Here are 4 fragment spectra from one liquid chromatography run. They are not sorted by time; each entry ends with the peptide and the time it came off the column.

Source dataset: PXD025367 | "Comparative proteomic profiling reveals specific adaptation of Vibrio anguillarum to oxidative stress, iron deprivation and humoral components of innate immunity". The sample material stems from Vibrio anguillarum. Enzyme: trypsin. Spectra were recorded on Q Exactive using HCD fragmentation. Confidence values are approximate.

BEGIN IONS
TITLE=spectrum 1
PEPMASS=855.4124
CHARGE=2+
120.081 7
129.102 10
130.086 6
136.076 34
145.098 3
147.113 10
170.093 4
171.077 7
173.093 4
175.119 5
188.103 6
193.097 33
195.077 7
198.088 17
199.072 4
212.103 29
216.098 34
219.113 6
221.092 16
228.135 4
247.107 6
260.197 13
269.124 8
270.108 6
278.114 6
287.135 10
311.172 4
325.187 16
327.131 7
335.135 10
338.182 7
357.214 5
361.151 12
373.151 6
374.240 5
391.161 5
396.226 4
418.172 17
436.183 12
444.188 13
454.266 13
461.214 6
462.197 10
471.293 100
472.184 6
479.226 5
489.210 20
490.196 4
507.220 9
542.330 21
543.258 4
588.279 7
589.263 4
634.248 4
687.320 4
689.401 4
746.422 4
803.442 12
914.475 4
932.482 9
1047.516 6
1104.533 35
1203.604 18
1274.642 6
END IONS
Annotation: 147.113 -> y1 | 260.197 -> y2 | 374.240 -> y3 | 471.293 -> y4 | 542.330 -> y5 | 689.401 -> y6 | 746.422 -> y7 | 803.442 -> y8 | 932.482 -> y9 | 1047.516 -> y10 | 1104.533 -> y11 | 1203.604 -> y12 | 1274.642 -> y13 | 221.092 -> b2 | 335.135 -> b3 | 436.183 -> b4 | 507.220 -> b5 | 129.102 -> y1-H2O | 130.086 -> y1-NH3 | 357.214 -> y3-NH3 | 454.266 -> y4-NH3 | 914.475 -> y9-H2O | 418.172 -> b4-H2O | 489.210 -> b5-H2O | 490.196 -> b5-NH3 | 588.279 -> b6-H2O | 589.263 -> b6-NH3 | 193.097 -> a2 | 479.226 -> a5 | 145.098 -> int. TA-CO | 173.093 -> int. TA | 188.103 -> int. NT-CO | 198.088 -> int. NT-H2O | 212.103 -> int. PN | 216.098 -> int. NT | 219.113 -> int. FA | 228.135 -> int. NL | 269.124 -> int. NTA-H2O | 278.114 -> int. YN | 287.135 -> int. NTA | 325.187 -> int. PNL | 391.161 -> int. EGGF | 396.226 -> int. APNL | 120.081 -> immonium F | 136.076 -> immonium Y
Top candidate: GYNTAVGDEGGFAPNLK (confidence 99%)
RT: 23.4 min

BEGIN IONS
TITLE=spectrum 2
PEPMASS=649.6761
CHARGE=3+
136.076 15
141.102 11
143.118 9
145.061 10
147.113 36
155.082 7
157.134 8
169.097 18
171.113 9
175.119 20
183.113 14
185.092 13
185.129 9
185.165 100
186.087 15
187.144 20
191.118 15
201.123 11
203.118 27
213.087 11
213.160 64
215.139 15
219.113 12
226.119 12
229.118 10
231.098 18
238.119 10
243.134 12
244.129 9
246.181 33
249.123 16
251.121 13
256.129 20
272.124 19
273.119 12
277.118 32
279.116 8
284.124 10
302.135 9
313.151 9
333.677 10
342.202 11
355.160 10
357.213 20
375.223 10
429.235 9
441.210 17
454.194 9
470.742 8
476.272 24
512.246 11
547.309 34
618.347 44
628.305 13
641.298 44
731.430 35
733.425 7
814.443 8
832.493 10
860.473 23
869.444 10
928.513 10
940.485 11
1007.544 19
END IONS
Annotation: 147.113 -> y1 | 246.181 -> y2 | 375.223 -> y3 | 476.272 -> y4 | 547.309 -> y5 | 618.347 -> y6 | 731.430 -> y7 | 860.473 -> y8 | 1007.544 -> y9 | 213.160 -> b2 | 342.202 -> b3 | 429.235 -> b4 | 869.444 -> b9 | 357.213 -> y3-H2O | 185.165 -> a2 | 141.102 -> int. PA-CO | 145.061 -> int. SG | 157.134 -> int. LA-CO | 169.097 -> int. PA | 185.092 -> int. SP | 185.129 -> int. LA | 186.087 -> int. GQ | 191.118 -> int. AF-CO | 201.123 -> int. VE-CO | 213.087 -> int. TE-H2O | 215.139 -> int. EL-CO | 219.113 -> int. AF | 226.119 -> int. AAT-H2O | 229.118 -> int. VE | 231.098 -> int. TE | 238.119 -> int. SPA-H2O | 243.134 -> int. EL | 244.129 -> int. AAT | 249.123 -> int. FE-CO | 256.129 -> int. SPA | 273.119 -> int. SGQ | 277.118 -> int. FE | 284.124 -> int. ATE-H2O | 302.135 -> int. ATE | 313.151 -> int. PASG | 441.210 -> int. PASGQ | 512.246 -> int. PASGQA
Top candidate: IVESPASGQAFELAATEVK (confidence 99%)
RT: 31.3 min

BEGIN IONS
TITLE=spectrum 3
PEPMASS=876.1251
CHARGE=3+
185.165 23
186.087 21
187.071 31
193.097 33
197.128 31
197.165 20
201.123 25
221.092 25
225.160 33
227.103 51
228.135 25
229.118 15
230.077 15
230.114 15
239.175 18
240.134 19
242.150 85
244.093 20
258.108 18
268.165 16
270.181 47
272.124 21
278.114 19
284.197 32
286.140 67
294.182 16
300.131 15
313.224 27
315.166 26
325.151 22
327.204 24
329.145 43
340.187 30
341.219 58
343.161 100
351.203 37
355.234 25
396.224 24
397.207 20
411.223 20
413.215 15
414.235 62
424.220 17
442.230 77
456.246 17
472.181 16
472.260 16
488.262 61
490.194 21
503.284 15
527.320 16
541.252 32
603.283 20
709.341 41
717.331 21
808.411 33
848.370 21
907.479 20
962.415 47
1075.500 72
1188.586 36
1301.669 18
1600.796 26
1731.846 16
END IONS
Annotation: 294.182 -> y2 | 351.203 -> y3 | 488.262 -> y4 | 603.283 -> y5 | 717.331 -> y6 | 848.370 -> y7 | 962.415 -> y8 | 1075.500 -> y9 | 1188.586 -> y10 | 1301.669 -> y11 | 1600.796 -> y14 | 1731.846 -> y15 | 286.140 -> b3 | 343.161 -> b4 | 442.230 -> b5 | 325.151 -> b4-H2O | 424.220 -> b5-H2O | 315.166 -> a4 | 414.235 -> a5 | 242.150 -> int. GLA | 270.181 -> int. IGV | 284.197 -> int. IGL | 300.131 -> int. GQN | 327.204 -> int. GVIG | 341.219 -> int. NLI | 355.234 -> int. IGLA | 413.215 -> int. GQNL | 472.260 -> int. ILNM
Top candidate: GDIGVIGLAVMGQNLILNMNDHGFK (confidence 99%)
RT: 62.2 min

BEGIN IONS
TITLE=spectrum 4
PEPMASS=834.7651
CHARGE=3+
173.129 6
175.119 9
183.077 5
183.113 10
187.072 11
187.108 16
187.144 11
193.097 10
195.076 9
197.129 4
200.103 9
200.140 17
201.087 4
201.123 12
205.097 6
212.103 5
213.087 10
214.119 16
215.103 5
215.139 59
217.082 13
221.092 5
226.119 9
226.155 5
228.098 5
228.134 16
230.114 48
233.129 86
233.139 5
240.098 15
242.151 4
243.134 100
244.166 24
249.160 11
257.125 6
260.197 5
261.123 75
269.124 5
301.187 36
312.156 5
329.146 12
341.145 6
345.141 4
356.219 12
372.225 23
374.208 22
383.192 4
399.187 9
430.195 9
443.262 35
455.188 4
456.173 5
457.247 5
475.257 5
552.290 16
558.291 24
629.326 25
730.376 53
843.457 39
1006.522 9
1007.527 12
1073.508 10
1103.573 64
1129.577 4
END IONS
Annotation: 244.166 -> y2 | 301.187 -> y3 | 372.225 -> y4 | 443.262 -> y5 | 558.291 -> y6 | 629.326 -> y7 | 730.376 -> y8 | 843.457 -> y9 | 1006.522 -> y10 | 1103.573 -> y11 | 552.290 -> y11²⁺ | 243.134 -> b2 | 356.219 -> b3 | 1073.508 -> b10 | 226.155 -> y2-H2O | 215.139 -> a2 | 173.129 -> int. LS-CO | 183.113 -> int. LS-H2O | 187.072 -> int. AD | 187.108 -> int. DV-CO | 200.103 -> int. AQ | 200.140 -> int. NL-CO | 201.123 -> int. LS | 212.103 -> int. QT-H2O | 214.119 -> int. VN | 215.103 -> int. DV | 217.082 -> int. TD | 226.119 -> int. AGP | 228.134 -> int. NL | 230.114 -> int. QT | 233.129 -> int. PY-CO | 257.125 -> int. QQ | 261.123 -> int. PY | 329.146 -> int. DVN | 345.141 -> int. QTD | 374.208 -> int. LPY | 430.195 -> int. TDVN | 475.257 -> int. PYIT
Top candidate: IELSSAQQTDVNLPYITADAAGPK (confidence 99%)
RT: 38.1 min